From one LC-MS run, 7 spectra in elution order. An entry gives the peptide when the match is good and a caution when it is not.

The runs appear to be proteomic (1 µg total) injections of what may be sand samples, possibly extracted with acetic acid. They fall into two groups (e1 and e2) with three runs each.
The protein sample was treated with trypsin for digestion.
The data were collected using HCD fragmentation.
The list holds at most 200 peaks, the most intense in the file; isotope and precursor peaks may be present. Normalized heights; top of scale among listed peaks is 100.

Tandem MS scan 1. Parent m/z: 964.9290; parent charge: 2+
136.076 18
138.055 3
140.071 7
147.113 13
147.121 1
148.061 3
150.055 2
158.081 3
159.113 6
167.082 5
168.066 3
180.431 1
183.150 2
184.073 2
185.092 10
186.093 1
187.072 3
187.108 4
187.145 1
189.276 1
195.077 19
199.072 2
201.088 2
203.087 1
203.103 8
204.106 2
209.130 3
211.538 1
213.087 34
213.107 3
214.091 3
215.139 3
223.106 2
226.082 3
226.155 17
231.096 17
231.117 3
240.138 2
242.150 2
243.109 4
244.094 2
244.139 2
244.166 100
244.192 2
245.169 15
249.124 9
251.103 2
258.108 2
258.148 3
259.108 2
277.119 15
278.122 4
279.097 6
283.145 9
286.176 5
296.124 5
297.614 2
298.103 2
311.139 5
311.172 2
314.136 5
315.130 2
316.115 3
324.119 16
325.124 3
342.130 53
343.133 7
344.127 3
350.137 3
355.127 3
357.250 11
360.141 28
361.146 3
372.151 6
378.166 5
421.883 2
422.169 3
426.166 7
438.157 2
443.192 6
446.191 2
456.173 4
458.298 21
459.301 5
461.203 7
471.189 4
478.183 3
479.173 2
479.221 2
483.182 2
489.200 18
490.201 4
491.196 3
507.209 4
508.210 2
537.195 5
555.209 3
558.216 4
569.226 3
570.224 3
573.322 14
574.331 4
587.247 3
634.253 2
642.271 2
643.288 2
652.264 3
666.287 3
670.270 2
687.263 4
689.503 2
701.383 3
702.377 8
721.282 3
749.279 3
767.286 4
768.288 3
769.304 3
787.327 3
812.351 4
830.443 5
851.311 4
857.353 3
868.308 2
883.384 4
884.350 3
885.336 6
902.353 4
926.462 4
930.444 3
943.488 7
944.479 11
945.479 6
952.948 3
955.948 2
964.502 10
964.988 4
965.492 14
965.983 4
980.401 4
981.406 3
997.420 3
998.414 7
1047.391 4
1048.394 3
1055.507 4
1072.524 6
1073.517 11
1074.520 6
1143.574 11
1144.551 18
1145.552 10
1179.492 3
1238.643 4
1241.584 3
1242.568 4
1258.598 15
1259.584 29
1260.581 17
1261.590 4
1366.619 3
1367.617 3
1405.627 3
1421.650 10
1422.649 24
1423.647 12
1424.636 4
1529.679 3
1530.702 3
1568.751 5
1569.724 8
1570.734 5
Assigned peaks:
- y1, 147.113
- y2, 244.166
- y3, 357.250
- y4, 458.298
- y5, 573.322
- y6, 702.377
- y7, 830.443
- y8, 944.479
- y9, 1073.517
- y10, 1144.551
- y11, 1259.584
- y12, 1422.649
- y13, 1569.724
- b2, 231.096
- b3, 360.141
- b4, 507.209
- b5, 670.270
- y2-H2O, 226.155
- y8-H2O, 926.462
- y9-H2O, 1055.507
- y11-H2O, 1241.584
- y11-NH3, 1242.568
- y12-NH3, 1405.627
- b2-H2O, 213.087
- b3-H2O, 342.130
- b4-H2O, 489.200
- b5-H2O, 652.264
- b6-H2O, 767.286
- a2, 203.103
- internal-DA, 187.072
- internal-TI-CO, 187.145
- internal-AE, 201.088
- internal-TI, 215.139
- internal-EN-H2O, 226.082
- internal-NQ, 243.109
- internal-EN, 244.094
- internal-EF-CO, 249.124
- internal-YD-CO, 251.103
- internal-QE, 258.108
- internal-EF-H2O, 259.108
- internal-EF, 277.119
- internal-YD, 279.097
- internal-FY-CO, 283.145
- internal-DAE-H2O, 298.103
- internal-FY, 311.139
- internal-AEN, 315.130
- internal-DAE, 316.115
- internal-YDA, 350.137
- internal-ENQ, 372.151
- internal-TEF, 378.166
- internal-FYD, 426.166
- internal-AENQ, 443.192
- internal-EFYD, 555.209
- imm. Y, 136.076
- a2 M+1, 204.106
- b2-H2O M+1, 214.091
- y2 M+1, 245.169
- internal-EF M+1, 278.122
- b3-H2O M+1, 343.133
- b3 M+1, 361.146
- y4 M+1, 459.301
- b4-H2O M+1, 490.201
- b4 M+1, 508.210
- b6-H2O M+1, 768.288
- y8 M+1, 945.479
- y9 M+1, 1074.520
- y10 M+1, 1145.552
- y11 M+1, 1260.581
- y11 M+2, 1261.590
- y12 M+1, 1423.647
- y13 M+1, 1570.734
Interpretation: ETEFYDAENQEN(+0.98)TIPK
Assignment confidence: good
Not ruled out: -
PTMs: deamidation on N12 | Elemental formula: C83H121N19O34 | Monoisotopic mass: 1927.8323 Da | Mass error: +5.8 ppm | Matched intensity: 64% | Backbone bonds with an ion: 14 of 15

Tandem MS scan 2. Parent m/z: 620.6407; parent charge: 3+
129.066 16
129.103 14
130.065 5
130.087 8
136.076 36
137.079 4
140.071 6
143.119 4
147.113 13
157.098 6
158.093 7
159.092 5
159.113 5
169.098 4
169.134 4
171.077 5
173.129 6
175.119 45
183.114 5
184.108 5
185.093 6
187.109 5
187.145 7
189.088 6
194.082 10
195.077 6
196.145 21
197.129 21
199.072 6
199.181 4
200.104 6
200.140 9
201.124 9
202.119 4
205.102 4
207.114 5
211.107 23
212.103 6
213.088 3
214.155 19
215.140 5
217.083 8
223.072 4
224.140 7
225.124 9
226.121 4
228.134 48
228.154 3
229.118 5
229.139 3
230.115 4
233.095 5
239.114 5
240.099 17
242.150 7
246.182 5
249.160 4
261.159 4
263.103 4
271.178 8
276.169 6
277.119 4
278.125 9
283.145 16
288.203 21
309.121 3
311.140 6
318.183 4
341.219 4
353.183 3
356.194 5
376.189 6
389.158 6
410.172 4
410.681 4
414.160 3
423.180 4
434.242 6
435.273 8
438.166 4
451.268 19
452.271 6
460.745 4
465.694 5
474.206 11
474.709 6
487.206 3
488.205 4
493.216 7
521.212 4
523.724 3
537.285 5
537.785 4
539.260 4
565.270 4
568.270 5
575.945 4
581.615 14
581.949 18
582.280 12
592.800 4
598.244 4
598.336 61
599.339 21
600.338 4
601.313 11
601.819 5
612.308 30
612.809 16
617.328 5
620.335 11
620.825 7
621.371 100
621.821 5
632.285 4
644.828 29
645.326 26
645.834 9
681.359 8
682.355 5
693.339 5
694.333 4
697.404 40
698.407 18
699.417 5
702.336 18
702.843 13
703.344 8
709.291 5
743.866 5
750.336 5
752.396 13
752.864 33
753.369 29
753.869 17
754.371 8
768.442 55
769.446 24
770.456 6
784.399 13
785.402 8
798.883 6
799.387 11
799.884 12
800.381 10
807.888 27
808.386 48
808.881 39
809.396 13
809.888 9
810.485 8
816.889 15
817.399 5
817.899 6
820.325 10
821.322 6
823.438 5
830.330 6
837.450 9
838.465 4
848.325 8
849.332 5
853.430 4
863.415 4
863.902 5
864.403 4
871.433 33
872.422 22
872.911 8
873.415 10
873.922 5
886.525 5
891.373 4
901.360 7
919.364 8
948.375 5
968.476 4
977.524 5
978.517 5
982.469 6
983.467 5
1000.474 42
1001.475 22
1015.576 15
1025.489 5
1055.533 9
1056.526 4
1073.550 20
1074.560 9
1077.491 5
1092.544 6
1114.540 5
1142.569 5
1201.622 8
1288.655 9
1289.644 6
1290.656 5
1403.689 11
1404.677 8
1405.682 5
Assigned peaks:
- y1, 175.119
- y2, 288.203
- y3, 451.268
- y4, 598.336
- y5, 697.404
- y6, 768.442
- y9, 1073.550
- y9^2, 537.285
- y10, 1201.622
- y10^2, 601.313
- y11, 1288.655
- y11^2, 644.828
- y12, 1403.689
- y12^2, 702.336
- y13^2, 752.864
- y14^2, 816.889
- b2, 228.134
- b3, 356.194
- y1-NH3, 158.093
- y2-NH3, 271.178
- y3-NH3, 434.242
- y10-NH3^2, 592.800
- y12-H2O^2, 693.339
- y13-H2O^2, 743.866
- y14-H2O^2, 807.888
- y14-NH3^2, 808.386
- y15-NH3^2, 872.422
- b2-NH3, 211.107
- a2, 200.140
- internal-TD-CO, 189.088
- internal-TD-H2O, 199.072
- internal-QT-CO, 202.119
- internal-QT-H2O, 212.103
- internal-TD, 217.083
- internal-QT, 230.115
- internal-FY-CO, 283.145
- internal-FY, 311.140
- internal-AVF, 318.183
- imm. Y, 136.076
- imm. Y M+1, 137.079
- b2 M+1, 229.139
- y3 M+1, 452.271
- y9^2 M+1, 537.785
- y4 M+1, 599.339
- y4 M+2, 600.338
- y10^2 M+1, 601.819
- y11^2 M+1, 645.326
- y5 M+1, 698.407
- y12^2 M+1, 702.843
- y12^2 M+2, 703.344
- y13^2 M+1, 753.369
- y13^2 M+2, 753.869
- y13^2 M+3, 754.371
- y6 M+1, 769.446
- y6 M+2, 770.456
- y14-NH3^2 M+1, 808.881
- y9 M+1, 1074.560
Interpretation: VQQTDSQN(-17.03)AHAVFYLR
Assignment confidence: fair
Not ruled out: -

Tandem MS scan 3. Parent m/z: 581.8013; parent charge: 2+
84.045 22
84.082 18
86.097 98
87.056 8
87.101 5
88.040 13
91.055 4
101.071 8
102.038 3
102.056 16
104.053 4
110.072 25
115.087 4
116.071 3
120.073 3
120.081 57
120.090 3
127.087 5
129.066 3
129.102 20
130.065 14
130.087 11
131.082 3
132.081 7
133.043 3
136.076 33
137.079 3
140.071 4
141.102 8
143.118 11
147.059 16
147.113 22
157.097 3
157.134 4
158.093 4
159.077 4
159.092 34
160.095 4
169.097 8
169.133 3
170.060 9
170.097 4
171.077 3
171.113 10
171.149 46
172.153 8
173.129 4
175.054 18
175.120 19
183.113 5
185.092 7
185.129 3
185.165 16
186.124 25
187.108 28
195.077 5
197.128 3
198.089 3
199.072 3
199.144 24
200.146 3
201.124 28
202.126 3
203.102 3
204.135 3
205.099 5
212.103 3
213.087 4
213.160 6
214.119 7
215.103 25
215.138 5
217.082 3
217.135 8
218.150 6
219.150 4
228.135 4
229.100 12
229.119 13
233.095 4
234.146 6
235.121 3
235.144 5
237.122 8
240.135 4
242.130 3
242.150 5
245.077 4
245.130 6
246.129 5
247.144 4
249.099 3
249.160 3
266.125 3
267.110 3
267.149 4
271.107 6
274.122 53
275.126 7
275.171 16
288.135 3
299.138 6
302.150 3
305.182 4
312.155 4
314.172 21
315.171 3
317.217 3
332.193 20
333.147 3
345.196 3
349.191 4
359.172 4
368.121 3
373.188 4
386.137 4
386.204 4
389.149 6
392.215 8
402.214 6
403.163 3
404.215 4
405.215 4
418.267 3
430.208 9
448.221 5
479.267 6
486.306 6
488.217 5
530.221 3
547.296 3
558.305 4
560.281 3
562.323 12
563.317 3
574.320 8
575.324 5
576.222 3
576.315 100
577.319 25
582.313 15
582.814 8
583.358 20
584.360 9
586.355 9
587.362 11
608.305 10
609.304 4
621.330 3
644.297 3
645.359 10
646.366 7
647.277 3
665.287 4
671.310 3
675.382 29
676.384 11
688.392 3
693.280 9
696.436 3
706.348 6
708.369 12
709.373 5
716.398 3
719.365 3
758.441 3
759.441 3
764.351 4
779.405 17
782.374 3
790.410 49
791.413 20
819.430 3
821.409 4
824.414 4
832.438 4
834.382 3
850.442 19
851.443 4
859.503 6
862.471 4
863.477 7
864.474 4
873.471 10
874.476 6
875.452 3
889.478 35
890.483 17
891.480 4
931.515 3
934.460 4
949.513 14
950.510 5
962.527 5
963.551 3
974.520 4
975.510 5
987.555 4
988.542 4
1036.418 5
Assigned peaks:
- y1, 147.113
- y2, 218.150
- y3, 275.171
- y4, 332.193
- y5, 479.267
- y6, 576.315
- y7, 675.382
- y8, 790.410
- y9, 889.478
- y10, 988.542
- b2, 175.054
- b3, 274.122
- b4, 373.188
- b5, 488.217
- y1-H2O, 129.102
- y1-NH3, 130.087
- y2-NH3, 201.124
- a2, 147.059
- a3, 246.129
- a4, 345.196
- internal-PFG, 302.150
- internal-DVP, 312.155
- internal-VVD, 314.172
- internal-PFGG, 359.172
- internal-PFGGA, 430.208
- imm. K-NH3, 84.082
- imm. D, 88.040
- imm. F, 120.081
- y2-NH3 M+1, 202.126
- b3 M+1, 275.126
- y6 M+1, 577.319
- y7 M+1, 676.384
- y8 M+1, 791.413
- y9 M+1, 890.483
- y9 M+2, 891.480
Interpretation: CAVVDVPFGGAK
Assignment confidence: firm
Not ruled out: -
PTMs: none | Elemental formula: C52H83N13O15S | Monoisotopic mass: 1161.5852 Da | Mass error: +2.4 ppm | Matched intensity: 35% | Backbone bonds with an ion: 10 of 11

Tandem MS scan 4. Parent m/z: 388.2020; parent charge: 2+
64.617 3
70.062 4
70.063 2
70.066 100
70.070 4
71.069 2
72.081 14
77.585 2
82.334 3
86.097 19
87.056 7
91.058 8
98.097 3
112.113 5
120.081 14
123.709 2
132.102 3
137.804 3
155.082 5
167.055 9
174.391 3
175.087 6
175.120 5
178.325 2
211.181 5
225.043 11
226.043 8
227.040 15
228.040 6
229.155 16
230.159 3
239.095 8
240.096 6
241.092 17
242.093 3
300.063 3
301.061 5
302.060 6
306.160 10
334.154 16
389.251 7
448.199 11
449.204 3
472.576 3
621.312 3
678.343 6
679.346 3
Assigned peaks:
- y1, 175.120
- y2, 306.160
- y6, 678.343
- b2, 155.082
- imm. P, 70.066
- imm. L/I, 86.097
- imm. P M+1, 71.069
- y6 M+1, 679.346
Interpretation: PGLMAMR
Assignment confidence: tentative
Not ruled out: -

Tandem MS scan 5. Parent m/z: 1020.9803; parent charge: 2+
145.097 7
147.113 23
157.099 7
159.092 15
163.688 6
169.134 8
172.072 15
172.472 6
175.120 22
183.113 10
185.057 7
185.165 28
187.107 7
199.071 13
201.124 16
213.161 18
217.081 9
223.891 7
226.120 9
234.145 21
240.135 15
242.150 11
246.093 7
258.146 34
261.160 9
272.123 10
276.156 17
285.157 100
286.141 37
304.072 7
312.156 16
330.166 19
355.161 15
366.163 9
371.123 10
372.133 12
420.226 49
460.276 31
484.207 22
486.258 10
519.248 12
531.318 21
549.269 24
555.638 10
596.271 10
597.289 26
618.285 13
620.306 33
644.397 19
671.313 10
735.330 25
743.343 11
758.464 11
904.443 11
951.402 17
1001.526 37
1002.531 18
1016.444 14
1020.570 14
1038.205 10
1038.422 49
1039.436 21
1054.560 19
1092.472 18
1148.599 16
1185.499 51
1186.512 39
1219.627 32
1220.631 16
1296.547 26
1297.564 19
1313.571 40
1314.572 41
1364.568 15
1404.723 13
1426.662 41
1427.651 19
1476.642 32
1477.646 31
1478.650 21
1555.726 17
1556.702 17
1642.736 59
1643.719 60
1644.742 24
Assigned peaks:
- y1, 147.113
- y2, 234.145
- y3, 420.226
- y4, 549.269
- y5, 620.306
- y6, 735.330
- y8, 951.402
- y9, 1038.422
- y10, 1185.499
- y11, 1313.571
- y12, 1426.662
- y14, 1642.736
- b3, 286.141
- b5, 486.258
- y11-NH3, 1296.547
- b6-H2O, 597.289
- a3, 258.146
- internal-ISE-H2O, 312.156
- internal-ISE, 330.166
- imm. W, 159.092
- y10 M+1, 1186.512
- y11 M+1, 1314.572
Interpretation: N(+0.98)GLISEIQFSSEDAEWSK
Assignment confidence: good
Not ruled out: NGLISEIQFSSEDAEWSK picked at isotope +1 (speculative)
PTMs: deamidation on N1 | Elemental formula: C89H133N21O34 | Monoisotopic mass: 2039.9324 Da | Mass error: +6.7 ppm | Matched intensity: 39% | Backbone bonds with an ion: 14 of 17

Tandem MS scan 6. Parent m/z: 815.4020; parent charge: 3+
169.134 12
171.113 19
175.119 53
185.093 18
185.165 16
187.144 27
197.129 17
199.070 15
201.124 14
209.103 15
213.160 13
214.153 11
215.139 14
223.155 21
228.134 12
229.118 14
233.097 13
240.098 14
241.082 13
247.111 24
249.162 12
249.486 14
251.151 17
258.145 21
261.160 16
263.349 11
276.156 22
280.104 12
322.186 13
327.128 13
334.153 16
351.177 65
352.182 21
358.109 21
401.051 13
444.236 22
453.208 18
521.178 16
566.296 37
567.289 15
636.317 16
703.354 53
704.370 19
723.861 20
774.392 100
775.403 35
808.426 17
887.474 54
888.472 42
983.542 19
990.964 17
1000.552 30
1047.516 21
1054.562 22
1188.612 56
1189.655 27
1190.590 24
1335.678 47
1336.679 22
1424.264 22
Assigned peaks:
- y1, 175.119
- y3, 453.208
- y4, 566.296
- y5, 703.354
- y6, 774.392
- y7, 887.474
- y7^2, 444.236
- y8, 1000.552
- y10, 1188.612
- y11, 1335.678
- y17^2, 990.964
- y18^2, 1047.516
- b3, 351.177
- b6, 636.317
- y8-NH3, 983.542
- y12-H2O^2, 723.861
- b3-NH3, 334.153
- internal-IG, 171.113
- internal-AH, 209.103
- internal-HI-CO, 223.155
- internal-HI, 251.151
- internal-IAH, 322.186
- b3 M+1, 352.182
- y7 M+1, 888.472
- y11 M+1, 1336.679
Interpretation: VNHIGDWGTQ(+0.98)FGMLIAHLYDR
Assignment confidence: good
Not ruled out: -
PTMs: deamidation on Q10 | Elemental formula: C111H162N30O31S | Monoisotopic mass: 2443.1743 Da | Mass error: +4.0 ppm | Matched intensity: 57% | Backbone bonds with an ion: 12 of 20

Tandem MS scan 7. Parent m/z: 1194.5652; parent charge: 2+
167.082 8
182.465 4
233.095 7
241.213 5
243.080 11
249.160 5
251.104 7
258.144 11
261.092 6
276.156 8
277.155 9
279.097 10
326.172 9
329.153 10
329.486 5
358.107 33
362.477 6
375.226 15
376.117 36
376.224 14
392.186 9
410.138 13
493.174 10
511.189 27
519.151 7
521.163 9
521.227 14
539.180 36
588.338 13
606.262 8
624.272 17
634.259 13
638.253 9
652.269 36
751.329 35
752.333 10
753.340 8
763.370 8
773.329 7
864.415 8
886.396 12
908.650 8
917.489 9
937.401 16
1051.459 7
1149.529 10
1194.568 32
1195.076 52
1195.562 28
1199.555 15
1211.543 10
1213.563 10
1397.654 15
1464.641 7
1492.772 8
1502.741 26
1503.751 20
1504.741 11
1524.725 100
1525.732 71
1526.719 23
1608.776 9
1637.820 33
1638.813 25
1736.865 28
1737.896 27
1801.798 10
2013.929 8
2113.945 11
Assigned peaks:
- y2, 276.156
- y3, 375.226
- y5, 588.338
- y8, 917.489
- y10, 1199.555
- y13, 1524.725
- y14, 1637.820
- y15, 1736.865
- b2, 261.092
- b3, 376.117
- b4, 539.180
- b5, 652.269
- b6, 751.329
- b7, 864.415
- b17, 2013.929
- y2-H2O, 258.144
- b2-H2O, 243.080
- b3-H2O, 358.107
- b4-H2O, 521.163
- b5-H2O, 634.259
- a2, 233.095
- a4, 511.189
- a5, 624.272
- p^2, 1194.568
- internal-YI-CO, 249.160
- internal-DY-CO, 251.104
- internal-YI, 277.155
- internal-DY, 279.097
- internal-PID, 326.172
- internal-YIV, 376.224
- internal-MDY, 410.138
- b6 M+1, 752.333
- b6 M+2, 753.340
- p^2 M+1, 1195.076
- y13 M+1, 1525.732
- y14 M+1, 1638.813
Interpretation: EMDYIVLPIDMETIDNVVEK + a sodium ion in place of a proton (+21.982 Da) (site open)
Assignment confidence: good
Not ruled out: -